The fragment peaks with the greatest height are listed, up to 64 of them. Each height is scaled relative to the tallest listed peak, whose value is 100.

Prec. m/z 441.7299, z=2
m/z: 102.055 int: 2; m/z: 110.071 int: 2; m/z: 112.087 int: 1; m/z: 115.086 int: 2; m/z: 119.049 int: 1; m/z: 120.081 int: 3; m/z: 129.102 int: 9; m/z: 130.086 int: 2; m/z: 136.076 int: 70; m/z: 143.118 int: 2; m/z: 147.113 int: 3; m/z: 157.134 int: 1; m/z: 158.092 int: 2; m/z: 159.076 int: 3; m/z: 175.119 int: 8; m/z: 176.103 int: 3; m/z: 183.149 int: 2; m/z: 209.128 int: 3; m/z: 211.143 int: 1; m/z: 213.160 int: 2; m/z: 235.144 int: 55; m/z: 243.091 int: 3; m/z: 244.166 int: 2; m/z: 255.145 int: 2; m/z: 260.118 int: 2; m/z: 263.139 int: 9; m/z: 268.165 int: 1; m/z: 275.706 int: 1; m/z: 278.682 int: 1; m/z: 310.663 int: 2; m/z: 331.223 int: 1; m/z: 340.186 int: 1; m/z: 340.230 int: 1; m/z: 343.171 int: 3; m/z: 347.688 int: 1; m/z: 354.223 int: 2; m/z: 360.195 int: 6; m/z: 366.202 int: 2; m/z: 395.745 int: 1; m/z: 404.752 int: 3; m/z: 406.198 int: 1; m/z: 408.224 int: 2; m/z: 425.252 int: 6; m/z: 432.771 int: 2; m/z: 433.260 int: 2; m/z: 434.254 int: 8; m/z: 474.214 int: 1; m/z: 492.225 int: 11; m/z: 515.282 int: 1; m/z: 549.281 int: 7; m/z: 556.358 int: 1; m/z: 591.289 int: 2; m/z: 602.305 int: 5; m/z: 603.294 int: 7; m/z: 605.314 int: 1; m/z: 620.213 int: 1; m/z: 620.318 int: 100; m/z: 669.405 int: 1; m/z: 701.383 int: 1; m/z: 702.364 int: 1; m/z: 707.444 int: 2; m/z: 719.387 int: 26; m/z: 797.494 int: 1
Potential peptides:
- YVADRMK, 99%
Mods: none; Monoisotopic mass: 881.4429 Da; Precursor mass error: +2.6 ppm; Bond coverage: 5 of 6; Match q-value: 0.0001; Measured neutral mass: 881.445 Da
Interpreted peaks:
m/z: 102.055 int: 2 annotation: ?; m/z: 110.071 int: 2 annotation: ?; m/z: 112.087 int: 1 annotation: R-NH3 immonium; m/z: 115.086 int: 2 annotation: ?; m/z: 119.049 int: 1 annotation: ?; m/z: 120.081 int: 3 annotation: ?; m/z: 129.102 int: 9 annotation: y1-H2O; m/z: 130.086 int: 2 annotation: y1-NH3; m/z: 136.076 int: 70 annotation: Y immonium; m/z: 143.118 int: 2 annotation: ?; m/z: 147.113 int: 3 annotation: y1; m/z: 157.134 int: 1 annotation: ?; m/z: 158.092 int: 2 annotation: ?; m/z: 159.076 int: 3 annotation: ?; m/z: 175.119 int: 8 annotation: ?; m/z: 176.103 int: 3 annotation: ?; m/z: 183.149 int: 2 annotation: ?; m/z: 209.128 int: 3 annotation: ?; m/z: 211.143 int: 1 annotation: ?; m/z: 213.160 int: 2 annotation: ?; m/z: 235.144 int: 55 annotation: a2; m/z: 243.091 int: 3 annotation: ?; m/z: 244.166 int: 2 annotation: ?; m/z: 255.145 int: 2 annotation: ?; m/z: 260.118 int: 2 annotation: ?; m/z: 263.139 int: 9 annotation: b2; m/z: 268.165 int: 1 annotation: ?; m/z: 275.706 int: 1 annotation: ?; m/z: 278.682 int: 1 annotation: ?; m/z: 310.663 int: 2 annotation: y5^2; m/z: 331.223 int: 1 annotation: ?; m/z: 340.186 int: 1 annotation: ?; m/z: 340.230 int: 1 annotation: ?; m/z: 343.171 int: 3 annotation: internal-ADR; m/z: 347.688 int: 1 annotation: ?; m/z: 354.223 int: 2 annotation: ?; m/z: 360.195 int: 6 annotation: y6^2; m/z: 366.202 int: 2 annotation: ?; m/z: 395.745 int: 1 annotation: ?; m/z: 404.752 int: 3 annotation: ?; m/z: 406.198 int: 1 annotation: ?; m/z: 408.224 int: 2 annotation: ?; m/z: 425.252 int: 6 annotation: ?; m/z: 432.771 int: 2 annotation: ?; m/z: 433.260 int: 2 annotation: ?; m/z: 434.254 int: 8 annotation: y3; m/z: 474.214 int: 1 annotation: internal-ADRM; m/z: 492.225 int: 11 annotation: ?; m/z: 515.282 int: 1 annotation: ?; m/z: 549.281 int: 7 annotation: y4; m/z: 556.358 int: 1 annotation: ?; m/z: 591.289 int: 2 annotation: ?; m/z: 602.305 int: 5 annotation: y5-H2O; m/z: 603.294 int: 7 annotation: y5-NH3; m/z: 605.314 int: 1 annotation: ?; m/z: 620.213 int: 1 annotation: ?; m/z: 620.318 int: 100 annotation: y5; m/z: 669.405 int: 1 annotation: ?; m/z: 701.383 int: 1 annotation: y6-H2O; m/z: 702.364 int: 1 annotation: y6-NH3; m/z: 707.444 int: 2 annotation: ?; m/z: 719.387 int: 26 annotation: y6; m/z: 797.494 int: 1 annotation: ?

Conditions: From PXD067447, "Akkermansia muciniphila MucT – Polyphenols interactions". Source species: Akkermansia muciniphila ATCC BAA-835. Sample conditions: strain: MucT (ATCC BAA-835); material: cells; medium: basal medium; treatment: vehicle control; time: 21 h. enzyme=trypsin. Fragmentation was carried out by HCD, with Orbitrap Exploris 480 as the instrument.